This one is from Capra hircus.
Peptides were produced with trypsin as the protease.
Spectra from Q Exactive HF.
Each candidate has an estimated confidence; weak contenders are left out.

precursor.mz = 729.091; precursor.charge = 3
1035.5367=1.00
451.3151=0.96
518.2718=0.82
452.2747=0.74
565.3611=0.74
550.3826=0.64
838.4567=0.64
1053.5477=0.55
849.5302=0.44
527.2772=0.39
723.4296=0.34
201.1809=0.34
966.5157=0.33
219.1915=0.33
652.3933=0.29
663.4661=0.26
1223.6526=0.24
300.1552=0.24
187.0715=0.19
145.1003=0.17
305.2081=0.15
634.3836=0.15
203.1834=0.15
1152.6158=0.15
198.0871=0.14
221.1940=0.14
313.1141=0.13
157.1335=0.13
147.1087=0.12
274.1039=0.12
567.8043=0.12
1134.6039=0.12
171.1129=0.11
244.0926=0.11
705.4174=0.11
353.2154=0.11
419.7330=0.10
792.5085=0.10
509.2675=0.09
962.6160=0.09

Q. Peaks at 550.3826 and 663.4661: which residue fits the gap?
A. The residue matching the gap of 113.0835 is leucine or isoleucine (L/I), residue mass 113.0841.

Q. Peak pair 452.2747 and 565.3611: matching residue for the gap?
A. It works out to 113.0864, which fits leucine or isoleucine (L/I) (residue mass 113.0841).

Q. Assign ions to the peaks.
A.
m/z 171.1129: internal-VA
m/z 187.0715: internal-AD
m/z 244.0926: internal-DQ
m/z 274.1039: internal-SAD
m/z 300.1552: internal-LGE
m/z 305.2081: intact tag
m/z 451.3151: y1
m/z 452.2747: b1
m/z 550.3826: y2
m/z 565.3611: b2
m/z 634.3836: b3-H2O
m/z 652.3933: b3
m/z 663.4661: y3
m/z 705.4174: b4-H2O
m/z 723.4296: b4
m/z 792.5085: y4
m/z 838.4567: b5
m/z 849.5302: y5
m/z 962.6160: y6
m/z 966.5157: b6
m/z 1035.5367: b7-H2O
m/z 1053.5477: b7
m/z 1134.6039: b8-H2O
m/z 1152.6158: b8
m/z 1223.6526: b9

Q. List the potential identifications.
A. (+304.21)-FISADQSVALGELVK(+304.21)
Assignment confidence: 99%

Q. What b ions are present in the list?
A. b1, b2, b3, b4, b5, b6, b7, b8 and b9.

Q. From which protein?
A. Heat shock 70 kDa protein 12A (HSPA12A, A0A452DNU9), residues 588 to 602 (not unique: other genes encoding it, 1).

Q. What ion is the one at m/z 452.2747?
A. The signal at m/z 452.2747 is annotated b1: the first residue (F), charge 1+.